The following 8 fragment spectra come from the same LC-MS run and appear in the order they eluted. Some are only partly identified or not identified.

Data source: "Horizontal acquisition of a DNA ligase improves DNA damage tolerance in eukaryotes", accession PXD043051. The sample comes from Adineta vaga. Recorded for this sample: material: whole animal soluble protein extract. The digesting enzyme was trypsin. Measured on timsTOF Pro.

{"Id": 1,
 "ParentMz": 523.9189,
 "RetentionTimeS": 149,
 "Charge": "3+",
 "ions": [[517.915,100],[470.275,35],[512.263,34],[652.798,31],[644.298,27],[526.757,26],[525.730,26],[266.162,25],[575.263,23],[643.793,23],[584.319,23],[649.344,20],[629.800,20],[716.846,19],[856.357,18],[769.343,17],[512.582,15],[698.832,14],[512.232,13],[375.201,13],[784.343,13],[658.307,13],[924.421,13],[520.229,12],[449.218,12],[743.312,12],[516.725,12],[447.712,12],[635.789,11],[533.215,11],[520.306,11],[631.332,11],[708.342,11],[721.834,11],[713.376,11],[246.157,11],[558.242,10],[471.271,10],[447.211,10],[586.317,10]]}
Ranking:
* RAIENQNDDHEAR at M+2 99%
Peak annotations: y2 = 246.157; y3 = 375.201; y4 = 512.263; y7 = 856.357; b4 = 470.275; b5 = 584.319; b8-17 = 924.421; b9-17^2+ = 520.229

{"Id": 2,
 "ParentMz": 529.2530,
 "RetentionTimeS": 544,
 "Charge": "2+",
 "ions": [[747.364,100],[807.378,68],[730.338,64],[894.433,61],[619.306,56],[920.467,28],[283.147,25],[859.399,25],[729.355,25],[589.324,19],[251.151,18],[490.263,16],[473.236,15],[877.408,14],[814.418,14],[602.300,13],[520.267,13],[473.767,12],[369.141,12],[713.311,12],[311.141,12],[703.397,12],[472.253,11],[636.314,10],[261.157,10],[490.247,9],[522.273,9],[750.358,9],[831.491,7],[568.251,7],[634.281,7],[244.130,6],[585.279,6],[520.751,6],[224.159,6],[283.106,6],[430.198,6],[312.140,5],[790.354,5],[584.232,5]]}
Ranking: unassigned

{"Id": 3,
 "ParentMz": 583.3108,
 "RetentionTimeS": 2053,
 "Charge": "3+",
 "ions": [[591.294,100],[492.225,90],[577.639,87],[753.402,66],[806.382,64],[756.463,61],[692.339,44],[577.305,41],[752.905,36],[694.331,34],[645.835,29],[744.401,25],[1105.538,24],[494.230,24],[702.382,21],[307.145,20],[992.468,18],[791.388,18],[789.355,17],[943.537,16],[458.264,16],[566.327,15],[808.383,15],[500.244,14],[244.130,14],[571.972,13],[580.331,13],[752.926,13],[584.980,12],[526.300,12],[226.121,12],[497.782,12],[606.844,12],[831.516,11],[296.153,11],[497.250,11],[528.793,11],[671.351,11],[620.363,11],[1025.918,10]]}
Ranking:
* DKTIK[Carbamidomethyl]LWNTVGQC[Carbamidomethyl]K 90%
Peak annotations: y2 = 307.145; y4 = 492.225; y5 = 591.294; y5^2+ = 296.153; y6 = 692.339; y7 = 806.382; y8 = 992.468; y9 = 1105.538; y10^2+ = 645.835; y11^2+ = 702.382; y12^2+ = 752.905; b2 = 244.130; b4 = 458.264; b6 = 756.463; b8^2+ = 528.793; y7-17 = 789.355; y12-17^2+ = 744.401; b2-18 = 226.121; parent-18^3+ = 577.305; parent-17^3+ = 577.639; y12^2+ M+1 = 753.402

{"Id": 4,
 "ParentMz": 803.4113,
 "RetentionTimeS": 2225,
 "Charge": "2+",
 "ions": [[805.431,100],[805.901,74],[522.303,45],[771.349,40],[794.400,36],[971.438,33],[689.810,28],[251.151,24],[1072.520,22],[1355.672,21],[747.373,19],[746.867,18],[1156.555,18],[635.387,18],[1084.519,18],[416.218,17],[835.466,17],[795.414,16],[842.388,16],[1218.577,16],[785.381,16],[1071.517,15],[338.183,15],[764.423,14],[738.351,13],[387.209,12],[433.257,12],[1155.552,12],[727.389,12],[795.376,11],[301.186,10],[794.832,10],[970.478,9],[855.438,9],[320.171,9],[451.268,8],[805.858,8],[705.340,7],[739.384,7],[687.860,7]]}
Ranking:
* IHSIAIEAPEEN[Deamidated]GPK 95%
Peak annotations: y3 = 301.186; y4 = 416.218; y7 = 771.349; y8 = 842.388; y9 = 971.438; y10 = 1084.519; y11 = 1155.552; y13 = 1355.672; y14^2+ = 746.867; b2 = 251.151; b3 = 338.183; b4 = 451.268; b5 = 522.303; b6 = 635.387; b7 = 764.423; b8 = 835.466; y14-17^2+ = 738.351; b3-18 = 320.171; b4-18 = 433.257; parent-18^2+ = 794.400; y14^2+ M+1 = 747.373

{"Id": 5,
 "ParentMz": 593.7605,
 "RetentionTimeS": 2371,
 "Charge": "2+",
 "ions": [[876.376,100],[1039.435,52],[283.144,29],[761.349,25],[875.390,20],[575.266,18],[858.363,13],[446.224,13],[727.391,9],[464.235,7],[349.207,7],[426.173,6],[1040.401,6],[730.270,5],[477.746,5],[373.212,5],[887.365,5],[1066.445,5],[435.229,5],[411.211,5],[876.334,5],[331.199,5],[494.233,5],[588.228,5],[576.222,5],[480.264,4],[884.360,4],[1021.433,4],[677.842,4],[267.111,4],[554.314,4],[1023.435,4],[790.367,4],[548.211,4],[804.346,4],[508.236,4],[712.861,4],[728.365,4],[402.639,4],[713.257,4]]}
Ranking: no reliable match

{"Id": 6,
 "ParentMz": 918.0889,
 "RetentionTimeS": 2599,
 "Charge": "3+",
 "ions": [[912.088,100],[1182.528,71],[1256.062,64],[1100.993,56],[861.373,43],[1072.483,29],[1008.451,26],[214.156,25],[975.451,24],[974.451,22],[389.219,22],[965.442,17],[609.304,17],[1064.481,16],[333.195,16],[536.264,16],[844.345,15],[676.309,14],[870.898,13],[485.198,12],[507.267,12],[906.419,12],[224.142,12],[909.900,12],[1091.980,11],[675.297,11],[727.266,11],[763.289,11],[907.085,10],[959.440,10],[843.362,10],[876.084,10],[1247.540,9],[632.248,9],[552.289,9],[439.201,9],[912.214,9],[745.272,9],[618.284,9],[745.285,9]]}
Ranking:
* QIFYGQSSSSDYQSSSSINH[Oxidation]SIWK 30%
Peak annotations: y2 = 333.195; y18^2+ = 1008.451; y19^2+ = 1072.483; y20^2+ = 1100.993; y21^2+ = 1182.528; y22^2+ = 1256.062; b3 = 389.219; b4 = 552.289; b5 = 609.304; y20-18^2+ = 1091.980; y22-17^2+ = 1247.540; b2-18 = 224.142; a2 = 214.156; parent-18^3+ = 912.088

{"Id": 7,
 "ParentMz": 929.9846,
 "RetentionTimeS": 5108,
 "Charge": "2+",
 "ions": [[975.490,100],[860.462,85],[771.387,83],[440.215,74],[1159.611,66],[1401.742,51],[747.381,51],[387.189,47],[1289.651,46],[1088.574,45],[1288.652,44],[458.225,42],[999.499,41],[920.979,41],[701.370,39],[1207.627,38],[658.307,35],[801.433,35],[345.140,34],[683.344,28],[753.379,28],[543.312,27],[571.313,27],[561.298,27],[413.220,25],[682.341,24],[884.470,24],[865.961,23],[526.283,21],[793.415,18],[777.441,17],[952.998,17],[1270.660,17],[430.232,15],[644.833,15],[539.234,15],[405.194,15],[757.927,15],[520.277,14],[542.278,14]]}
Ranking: unassigned

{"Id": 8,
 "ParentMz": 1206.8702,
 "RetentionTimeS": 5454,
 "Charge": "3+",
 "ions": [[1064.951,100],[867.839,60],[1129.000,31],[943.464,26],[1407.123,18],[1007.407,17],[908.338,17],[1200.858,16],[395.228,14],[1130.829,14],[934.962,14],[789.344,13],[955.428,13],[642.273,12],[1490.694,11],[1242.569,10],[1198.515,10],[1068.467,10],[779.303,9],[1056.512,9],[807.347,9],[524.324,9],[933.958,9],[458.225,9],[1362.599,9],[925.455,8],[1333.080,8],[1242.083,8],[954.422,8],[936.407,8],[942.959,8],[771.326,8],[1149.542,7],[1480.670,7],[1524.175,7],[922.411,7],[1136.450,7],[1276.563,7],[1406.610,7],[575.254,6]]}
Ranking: unknown